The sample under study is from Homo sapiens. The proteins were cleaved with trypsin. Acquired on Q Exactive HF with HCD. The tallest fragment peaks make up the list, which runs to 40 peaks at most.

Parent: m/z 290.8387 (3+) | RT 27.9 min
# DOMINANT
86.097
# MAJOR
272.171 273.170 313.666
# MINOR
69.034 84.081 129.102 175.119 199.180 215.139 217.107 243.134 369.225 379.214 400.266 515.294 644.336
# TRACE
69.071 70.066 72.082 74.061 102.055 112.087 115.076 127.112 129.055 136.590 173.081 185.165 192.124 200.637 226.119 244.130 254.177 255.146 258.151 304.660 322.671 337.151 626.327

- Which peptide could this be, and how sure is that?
  LIEDKPR
Posterior probability: 0.99

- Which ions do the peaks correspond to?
  70.066 immonium P
84.081 immonium K-NH3
86.097 immonium L/I
102.055 immonium E
112.087 immonium R-NH3
136.590 y2(2+)
175.119 y1
192.124 y3-NH3(2+)
199.180 a2
200.637 y3(2+)
215.139 int(IE-CO)
243.134 int(IE)
244.130 int(DK)
255.146 y2-NH3
258.151 y4(2+)
272.171 y2
313.666 y5-H2O(2+)
322.671 y5(2+)
379.214 y6(2+)
400.266 y3
515.294 y4
626.327 y5-H2O
644.336 y5

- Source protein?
  Serine/arginine-rich splicing factor 6 (SRSF6, Q13247), residues 178 to 184.

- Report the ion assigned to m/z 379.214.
  The peak at m/z 379.214 belongs to y6(2+), i.e. the last 6 residues (IEDKPR), charge 2+.

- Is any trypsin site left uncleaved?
  There are none.